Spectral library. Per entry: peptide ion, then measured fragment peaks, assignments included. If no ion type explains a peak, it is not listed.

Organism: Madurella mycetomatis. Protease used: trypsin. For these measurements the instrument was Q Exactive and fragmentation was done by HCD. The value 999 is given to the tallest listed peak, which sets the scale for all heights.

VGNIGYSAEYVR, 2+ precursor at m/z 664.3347
157.097:132 (b2)
158.092:73 (y1-NH3)
172.071:85 (internal GN)
175.119:312 (y1)
200.139:186 (internal NI-CO)
201.087:137 (internal AE)
221.093:50 (internal GY)
228.135:75 (internal NI)
235.144:73 (internal YV-CO)
257.160:102 (y2-NH3)
263.140:54 (internal YV)
271.140:391 (b3)
285.158:70 (internal GNI)
420.227:92 (y3-NH3)
437.251:75 (y3)
637.326:140 (y5)
724.360:257 (y6)
887.431:236 (y7)
944.448:999 (y8)
1057.529:148 (y9)
1228.595:86 (y11)
Probability correct: 99%